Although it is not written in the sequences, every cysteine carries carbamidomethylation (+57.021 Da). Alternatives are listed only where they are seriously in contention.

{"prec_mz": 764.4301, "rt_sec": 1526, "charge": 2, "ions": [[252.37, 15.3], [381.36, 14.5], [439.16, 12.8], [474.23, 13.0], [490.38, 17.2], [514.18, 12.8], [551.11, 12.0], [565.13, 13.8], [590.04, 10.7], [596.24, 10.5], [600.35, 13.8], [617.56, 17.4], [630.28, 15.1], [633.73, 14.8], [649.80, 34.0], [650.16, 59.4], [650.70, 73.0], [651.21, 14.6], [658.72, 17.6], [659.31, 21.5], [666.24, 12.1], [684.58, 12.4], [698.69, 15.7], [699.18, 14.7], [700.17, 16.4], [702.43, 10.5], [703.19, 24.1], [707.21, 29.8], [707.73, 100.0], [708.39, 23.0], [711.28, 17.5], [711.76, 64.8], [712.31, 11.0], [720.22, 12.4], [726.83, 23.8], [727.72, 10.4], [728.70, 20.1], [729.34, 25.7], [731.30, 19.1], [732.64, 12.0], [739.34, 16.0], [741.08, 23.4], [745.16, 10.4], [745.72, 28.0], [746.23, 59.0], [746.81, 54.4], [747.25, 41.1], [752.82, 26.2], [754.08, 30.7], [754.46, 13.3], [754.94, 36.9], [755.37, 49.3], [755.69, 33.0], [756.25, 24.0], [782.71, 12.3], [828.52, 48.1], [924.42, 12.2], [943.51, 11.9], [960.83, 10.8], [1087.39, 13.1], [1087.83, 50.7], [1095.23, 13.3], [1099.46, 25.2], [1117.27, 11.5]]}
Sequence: IVVEGSDGSVRPGKK, 99%
Modified residues: none | Elemental formula: C65H114N20O22 | Calculated mass: 1526.8417 Da | Error: +2.6 ppm | Share of listed intensity explained: 22% | Cleavages seen: 5 of 14 | Precursor neutral mass: 1526.846 Da
Assignments: 684.58 (y6), 700.17 (b7), 707.73 (y14++), 739.34 (b8-H2O), 754.46 (y7-NH3), 755.37 (prec-H2O++), 828.52 (y8), 943.51 (y9 or b10), 1087.83 (y11), 1099.46 (b11)

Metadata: The sample analysed here came from Arabidopsis thaliana. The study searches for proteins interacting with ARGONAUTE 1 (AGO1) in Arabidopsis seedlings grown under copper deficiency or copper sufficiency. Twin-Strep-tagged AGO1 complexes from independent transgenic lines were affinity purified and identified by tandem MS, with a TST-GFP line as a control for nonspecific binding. Conditions of this sample: strain: Col-0; material: seedlings; time: 12 days growth; extract: Strep-Tactin affinity purification of TST-AGO1 complexes. The protease used was trypsin. Data were collected with CID fragmentation on Orbitrap Fusion. Fragment m/z values are accurate only to about 0.5.